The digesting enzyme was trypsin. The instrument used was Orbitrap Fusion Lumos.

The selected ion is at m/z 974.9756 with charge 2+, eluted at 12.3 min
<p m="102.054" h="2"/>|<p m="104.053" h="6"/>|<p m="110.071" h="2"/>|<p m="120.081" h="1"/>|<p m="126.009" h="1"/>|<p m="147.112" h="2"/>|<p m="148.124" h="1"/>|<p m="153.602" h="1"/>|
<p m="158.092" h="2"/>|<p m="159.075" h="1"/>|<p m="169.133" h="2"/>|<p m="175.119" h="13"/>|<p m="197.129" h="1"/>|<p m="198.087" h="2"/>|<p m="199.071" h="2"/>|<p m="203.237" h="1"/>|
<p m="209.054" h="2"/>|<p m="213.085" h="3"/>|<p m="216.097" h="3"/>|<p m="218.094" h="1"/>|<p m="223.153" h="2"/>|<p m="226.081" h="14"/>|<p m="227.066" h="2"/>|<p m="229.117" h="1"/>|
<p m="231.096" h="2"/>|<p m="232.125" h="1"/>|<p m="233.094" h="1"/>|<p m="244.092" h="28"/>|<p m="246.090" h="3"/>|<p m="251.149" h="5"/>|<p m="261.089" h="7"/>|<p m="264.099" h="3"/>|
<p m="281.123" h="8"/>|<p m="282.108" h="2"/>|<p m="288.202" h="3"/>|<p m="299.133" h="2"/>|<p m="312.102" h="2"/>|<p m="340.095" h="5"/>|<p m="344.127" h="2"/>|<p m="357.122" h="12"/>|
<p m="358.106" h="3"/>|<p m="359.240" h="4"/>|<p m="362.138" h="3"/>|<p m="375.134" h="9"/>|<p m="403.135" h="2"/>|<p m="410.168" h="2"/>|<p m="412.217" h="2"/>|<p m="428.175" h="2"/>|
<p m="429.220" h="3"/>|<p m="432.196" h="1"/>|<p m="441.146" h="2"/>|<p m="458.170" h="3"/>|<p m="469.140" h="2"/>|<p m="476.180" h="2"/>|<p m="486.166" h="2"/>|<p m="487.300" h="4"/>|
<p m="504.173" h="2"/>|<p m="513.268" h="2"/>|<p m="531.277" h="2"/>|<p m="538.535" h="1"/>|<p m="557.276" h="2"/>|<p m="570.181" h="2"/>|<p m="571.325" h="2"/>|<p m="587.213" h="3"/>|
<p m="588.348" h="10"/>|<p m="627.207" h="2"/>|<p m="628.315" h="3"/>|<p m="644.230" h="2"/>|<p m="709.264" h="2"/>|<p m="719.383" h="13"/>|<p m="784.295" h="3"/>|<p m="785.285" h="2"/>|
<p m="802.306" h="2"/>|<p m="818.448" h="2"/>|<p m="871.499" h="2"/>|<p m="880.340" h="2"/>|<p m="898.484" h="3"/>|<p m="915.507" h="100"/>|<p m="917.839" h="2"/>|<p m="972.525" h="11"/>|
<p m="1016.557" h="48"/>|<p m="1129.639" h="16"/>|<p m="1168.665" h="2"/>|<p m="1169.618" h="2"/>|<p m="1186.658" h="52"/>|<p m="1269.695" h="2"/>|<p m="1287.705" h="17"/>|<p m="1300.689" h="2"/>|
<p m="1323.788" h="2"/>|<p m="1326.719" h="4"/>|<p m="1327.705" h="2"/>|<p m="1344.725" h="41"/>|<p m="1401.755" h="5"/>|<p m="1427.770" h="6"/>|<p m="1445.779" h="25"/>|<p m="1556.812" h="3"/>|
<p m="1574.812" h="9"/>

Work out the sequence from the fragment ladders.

A precursor at m/z 974.9756 with charge 2+ means a neutral mass of 1947.937 Da.

From the C-terminus, the y series, with water plus one proton (19.018) as its origin:
y1 175.119: +156.101 = R
y2 288.202: +113.083 = L/I
y3 359.240: +71.038 = A
y4 487.300: +128.060 = Q
y5 588.348: +101.048 = T
y6 719.383: +131.035 = M
y7 818.448: +99.065 = V
y8 915.507: +97.059 = P
y9 1016.557: +101.050 = T
y10 1129.639: +113.082 = L/I
y11 1186.658: +57.019 = G
y12 1287.705: +101.047 = T
y13 1344.725: +57.020 = G
y14 1445.779: +101.054 = T
y15 1574.812: +129.033 = E
The last y ion falls 374.13 short of MH+, which corresponds to a gap, left open

Stepping through the b ions from the N-terminus, beginning from a proton (1.007):
b2 244.092: +243.085 = a gap that may be D + Q, or E + N, or G + W (this step gives no order)
b3 375.134: +131.042 = M
b4 504.173: +129.039 = E

From these steps alone: <gap 243.085>METGTGLTPVMTQALR. Mass does not tell L from I, so L stands for either.

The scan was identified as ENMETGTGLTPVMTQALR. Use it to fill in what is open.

243.085 Da is EN, whose residues add up to 243.086.
Its calculated mass is 1947.939 Da, and the precursor gives 1947.937.

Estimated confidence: high, 99%
Marked peaks:
102.054 → a1+
104.053 → immonium M
158.092 → y1-NH3+
159.075 → int. TG
169.133 → int. PV-CO
175.119 → y1+
197.129 → int. PV
213.085 → int. ET-H2O
216.097 → a2+
218.094 → int. NM-CO
226.081 → b2-H2O+
227.066 → b2-NH3+
231.096 → int. ET
233.094 → int. MT
244.092 → b2+
246.090 → int. NM
261.089 → int. ME
288.202 → y2+
344.127 → int. MET-H2O
357.122 → b3-H2O+
358.106 → b3-NH3+
359.240 → y3+
362.138 → int. MET
375.134 → b3+
476.180 → a4+
486.166 → b4-H2O+
487.300 → y4+
504.173 → b4+
557.276 → int. PVMTQ
571.325 → y5-NH3+
587.213 → b5-H2O+
588.348 → y5+
628.315 → int. PVMTQA
644.230 → b6-H2O+
719.383 → y6+
802.306 → b8-H2O+
818.448 → y7+
898.484 → y8-NH3+
915.507 → y8+
1016.557 → y9+
1129.639 → y10+
1168.665 → y11-H2O+
1169.618 → y11-NH3+
1186.658 → y11+
1269.695 → y12-H2O+
1287.705 → y12+
1326.719 → y13-H2O+
1327.705 → y13-NH3+
1344.725 → y13+
1427.770 → y14-H2O+
1445.779 → y14+
1556.812 → y15-H2O+
1574.812 → y15+